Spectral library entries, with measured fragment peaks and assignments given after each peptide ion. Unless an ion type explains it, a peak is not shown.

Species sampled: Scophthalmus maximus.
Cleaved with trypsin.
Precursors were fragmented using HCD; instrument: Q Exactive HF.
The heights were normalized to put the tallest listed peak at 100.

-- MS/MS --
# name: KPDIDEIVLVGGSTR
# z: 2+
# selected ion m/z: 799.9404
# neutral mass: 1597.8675
#mz	INTENSITY	label
175.119	6	y1
185.093	1	PD-CO internal
208.145	3	b2-H2O
209.128	4	b2-NH3
213.087	8	PD internal
226.155	27	b2
259.140	1	y2-NH3
323.171	8	b3-H2O
326.172	9	PDI internal
341.181	16	b3
420.221	7	y4
426.272	4	a4
441.198	7	PDID internal
454.267	17	b4
460.217	1	y5-NH3
477.242	34	y5
551.285	2	b5-H2O
552.263	2	b5-NH3
559.282	2	y6-NH3
569.293	14	b5
570.239	6	PDIDE internal
576.308	23	y6
680.323	2	b6-H2O
689.393	33	y7
698.334	12	b6
735.893	27	y14^2+
788.461	43	y8
790.936	58	parent-H2O^2+
791.432	100	parent-NH3^2+
793.405	2	b7-H2O
811.418	17	b7
901.549	24	y9
910.488	14	b8
1023.570	12	b9
1030.588	29	y10
1122.639	13	b10
1145.614	42	y11
1258.704	29	y12
1356.695	7	y13-NH3
1373.727	43	y13
1470.783	45	y14
Chance of being right: 0.99

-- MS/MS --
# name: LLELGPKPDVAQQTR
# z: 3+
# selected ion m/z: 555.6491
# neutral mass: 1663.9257
#mz	INTENSITY	label
127.087	6	GP-CO internal
155.081	10	GP internal
175.119	6	y1
185.092	5	PD-CO internal
199.181	79	a2
213.088	4	PD internal
215.140	9	LE-CO internal
226.155	20	PK internal
227.176	36	b2
243.133	9	LE internal
276.167	2	y2
283.176	13	GPK internal
302.166	2	y5^2+
356.218	17	b3
404.230	6	y3
457.738	7	y8^2+
515.259	2	y4-NH3
521.784	3	y9^2+
532.283	13	y4
570.313	11	y10^2+
598.823	41	y11^2+
603.323	12	y5
655.365	43	y12^2+
702.389	10	y6
710.879	24	y13-H2O^2+
719.886	100	y13^2+
776.428	34	y14^2+
914.469	69	y8
963.545	2	b9
1042.561	2	y9
1139.612	2	y10
1196.637	2	y11
Chance of being right: 0.99

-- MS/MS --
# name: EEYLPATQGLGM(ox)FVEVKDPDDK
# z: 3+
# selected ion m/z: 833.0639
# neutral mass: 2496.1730
#mz	INTENSITY	label
120.081	6	imm(F)
129.102	11	y1-H2O
130.086	6	y1-NH3
136.076	65	imm(Y)
147.113	15	y1
231.097	10	a2
241.082	10	b2-H2O
259.093	53	b2
262.140	14	y2
270.146	5	PAT internal
398.203	5	PATQ internal
404.145	29	b3-H2O
422.156	44	b3
474.220	50	y4
507.243	5	a4
535.239	5	b4
568.311	6	PATQGL internal
589.244	10	y5
717.339	9	y6
816.409	9	y7
897.931	12	y16^2+
933.447	6	y17^2+
945.454	10	y8
949.979	26	y18-CH4SO^2+
972.970	10	y18-H2O^2+
973.472	15	y18-NH3^2+
981.978	100	y18^2+
1038.527	7	y19^2+
1395.652	7	y12
1565.764	6	y14
Chance of being right: 0.99

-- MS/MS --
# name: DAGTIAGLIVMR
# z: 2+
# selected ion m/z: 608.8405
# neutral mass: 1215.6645
#mz	INTENSITY	label
157.134	3	IA-CO internal
158.093	1	y1-NH3
159.076	23	a2
175.119	11	y1
185.129	3	IA internal
185.164	8	IV-CO internal
187.071	20	b2
187.144	6	TI-CO internal
197.129	3	TI-H2O internal
212.104	2	AGT-H2O internal
213.160	4	IV internal
215.139	4	TI internal
230.114	2	AGT internal
242.150	3	IAG internal
244.093	15	b3
254.150	5	GTI-H2O internal
272.163	2	GTI internal
306.159	4	y2
317.146	4	a4
327.130	32	b4-H2O
345.140	23	b4
388.201	2	y3-NH3
405.228	8	y3
430.227	2	a5
440.215	13	b5-H2O
458.225	3	b5
501.264	2	a6
506.798	6	y10-H2O^2+
511.252	4	b6-H2O
518.312	11	y4
529.266	2	b6
568.272	2	b7-H2O
586.287	1	b7
599.832	3	parent-H2O^2+
631.400	6	y5
688.417	63	y6
759.455	100	y7
872.539	39	y8
973.592	6	y9
1012.601	1	y10-H2O
1030.610	10	y10
Chance of being right: 0.99